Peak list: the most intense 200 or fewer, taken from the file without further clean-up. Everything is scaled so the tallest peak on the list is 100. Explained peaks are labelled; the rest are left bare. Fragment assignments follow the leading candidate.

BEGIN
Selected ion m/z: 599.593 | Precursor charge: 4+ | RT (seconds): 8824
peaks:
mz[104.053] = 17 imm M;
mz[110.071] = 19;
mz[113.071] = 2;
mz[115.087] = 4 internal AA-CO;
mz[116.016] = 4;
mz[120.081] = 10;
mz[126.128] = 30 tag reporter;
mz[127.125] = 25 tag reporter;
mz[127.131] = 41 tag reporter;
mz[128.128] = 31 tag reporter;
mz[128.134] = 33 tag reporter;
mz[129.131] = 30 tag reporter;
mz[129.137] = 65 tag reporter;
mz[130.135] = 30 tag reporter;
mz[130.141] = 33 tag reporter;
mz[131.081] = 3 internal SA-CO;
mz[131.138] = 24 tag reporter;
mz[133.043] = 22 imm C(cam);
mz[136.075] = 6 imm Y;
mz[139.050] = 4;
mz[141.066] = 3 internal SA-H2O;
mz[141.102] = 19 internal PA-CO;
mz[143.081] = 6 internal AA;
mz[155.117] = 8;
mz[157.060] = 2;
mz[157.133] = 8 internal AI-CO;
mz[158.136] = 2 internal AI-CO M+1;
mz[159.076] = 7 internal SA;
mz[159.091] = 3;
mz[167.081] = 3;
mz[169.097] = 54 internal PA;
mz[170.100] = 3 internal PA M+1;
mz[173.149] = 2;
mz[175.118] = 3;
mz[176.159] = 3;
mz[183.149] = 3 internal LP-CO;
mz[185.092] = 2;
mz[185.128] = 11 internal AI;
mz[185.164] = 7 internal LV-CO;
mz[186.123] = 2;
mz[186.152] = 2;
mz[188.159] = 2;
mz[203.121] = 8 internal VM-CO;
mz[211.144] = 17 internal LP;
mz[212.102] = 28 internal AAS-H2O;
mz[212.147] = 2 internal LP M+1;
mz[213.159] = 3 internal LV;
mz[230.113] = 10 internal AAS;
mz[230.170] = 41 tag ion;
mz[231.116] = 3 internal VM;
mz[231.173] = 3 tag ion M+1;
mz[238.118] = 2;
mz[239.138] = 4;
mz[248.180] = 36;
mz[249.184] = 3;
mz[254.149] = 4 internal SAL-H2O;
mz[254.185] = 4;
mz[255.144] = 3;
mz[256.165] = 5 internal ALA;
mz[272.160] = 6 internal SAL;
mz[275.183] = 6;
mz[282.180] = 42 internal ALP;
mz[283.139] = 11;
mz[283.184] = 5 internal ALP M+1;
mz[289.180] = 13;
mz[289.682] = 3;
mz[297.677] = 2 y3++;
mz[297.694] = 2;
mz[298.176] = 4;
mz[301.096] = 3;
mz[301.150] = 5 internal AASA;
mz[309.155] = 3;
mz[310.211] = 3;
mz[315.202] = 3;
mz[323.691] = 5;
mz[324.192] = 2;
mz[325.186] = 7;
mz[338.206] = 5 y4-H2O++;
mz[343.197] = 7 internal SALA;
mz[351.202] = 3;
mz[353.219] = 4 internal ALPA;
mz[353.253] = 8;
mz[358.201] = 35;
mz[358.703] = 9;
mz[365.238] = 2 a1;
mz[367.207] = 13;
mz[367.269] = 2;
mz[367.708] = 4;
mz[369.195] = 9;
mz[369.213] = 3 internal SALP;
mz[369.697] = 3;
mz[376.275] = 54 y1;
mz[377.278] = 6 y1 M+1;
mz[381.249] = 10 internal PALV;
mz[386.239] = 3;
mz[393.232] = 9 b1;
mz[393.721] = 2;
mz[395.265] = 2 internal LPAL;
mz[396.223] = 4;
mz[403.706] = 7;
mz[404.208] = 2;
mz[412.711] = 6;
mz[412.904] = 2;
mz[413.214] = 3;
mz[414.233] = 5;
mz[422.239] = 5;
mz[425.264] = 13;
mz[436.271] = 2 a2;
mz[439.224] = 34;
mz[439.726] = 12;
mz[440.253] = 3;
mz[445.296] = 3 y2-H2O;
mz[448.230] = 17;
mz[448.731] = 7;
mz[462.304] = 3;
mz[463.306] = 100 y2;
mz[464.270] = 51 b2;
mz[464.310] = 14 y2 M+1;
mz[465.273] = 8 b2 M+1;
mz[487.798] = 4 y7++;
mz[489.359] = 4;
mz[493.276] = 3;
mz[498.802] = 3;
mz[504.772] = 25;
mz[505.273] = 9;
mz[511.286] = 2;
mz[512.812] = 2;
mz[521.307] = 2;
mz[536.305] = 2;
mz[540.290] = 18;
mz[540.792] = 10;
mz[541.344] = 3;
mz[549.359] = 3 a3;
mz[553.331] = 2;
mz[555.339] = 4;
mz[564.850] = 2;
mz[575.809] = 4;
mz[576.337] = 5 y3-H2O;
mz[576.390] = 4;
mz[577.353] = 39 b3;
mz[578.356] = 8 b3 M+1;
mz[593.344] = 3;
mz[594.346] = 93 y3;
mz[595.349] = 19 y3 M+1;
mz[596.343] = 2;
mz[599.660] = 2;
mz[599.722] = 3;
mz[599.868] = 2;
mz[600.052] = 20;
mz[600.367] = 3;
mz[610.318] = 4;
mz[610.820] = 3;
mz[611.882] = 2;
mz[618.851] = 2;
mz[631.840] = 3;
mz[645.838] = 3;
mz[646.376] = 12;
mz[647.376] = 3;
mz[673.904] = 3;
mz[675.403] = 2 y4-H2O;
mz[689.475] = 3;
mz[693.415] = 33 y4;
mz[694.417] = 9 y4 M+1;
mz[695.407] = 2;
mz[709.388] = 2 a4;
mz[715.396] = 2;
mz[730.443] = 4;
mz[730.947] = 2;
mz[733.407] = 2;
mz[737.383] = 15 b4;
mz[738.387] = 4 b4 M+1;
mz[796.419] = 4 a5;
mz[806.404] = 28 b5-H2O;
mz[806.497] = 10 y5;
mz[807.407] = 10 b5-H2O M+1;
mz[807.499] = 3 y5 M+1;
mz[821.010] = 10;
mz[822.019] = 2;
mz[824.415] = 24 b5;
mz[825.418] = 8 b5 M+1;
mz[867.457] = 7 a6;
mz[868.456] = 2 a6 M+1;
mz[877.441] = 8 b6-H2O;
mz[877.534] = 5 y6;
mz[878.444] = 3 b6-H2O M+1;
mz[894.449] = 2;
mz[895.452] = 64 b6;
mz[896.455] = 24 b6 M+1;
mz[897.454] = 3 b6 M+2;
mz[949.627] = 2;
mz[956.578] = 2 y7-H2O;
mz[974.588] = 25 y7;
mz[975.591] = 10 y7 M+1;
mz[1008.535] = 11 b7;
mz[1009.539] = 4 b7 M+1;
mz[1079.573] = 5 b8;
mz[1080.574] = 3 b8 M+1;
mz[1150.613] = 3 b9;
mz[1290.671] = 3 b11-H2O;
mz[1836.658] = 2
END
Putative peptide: [TMT6plex]-YAIC[Carbamidomethyl]SALAASALPALVMSK[TMT6plex], confident
Formula: C102[13C]8H185N23[15N]2O29S2
Theoretical neutral mass: 2394.3421 Da
Backbone bonds with an ion: 16 of 18
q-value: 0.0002
Source protein: Large ribosomal subunit protein uL4 (Rpl4, Q9D8E6)
Species: Mus musculus
Measured neutral mass: 2394.343 Da
Order taken from the database: S10-L12

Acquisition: The sample derives from Mus musculus. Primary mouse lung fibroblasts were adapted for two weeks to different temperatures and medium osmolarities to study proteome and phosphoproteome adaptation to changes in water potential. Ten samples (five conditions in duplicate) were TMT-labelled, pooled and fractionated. Sample details: material: primary lung fibroblasts; tmt channels: control, hypoosmotic, hyperosmotic, low temperature, high temperature (duplicates) mixed in one run. Peptides were generated by digestion with trypsin. Precursors were fragmented using HCD; instrument: Q Exactive.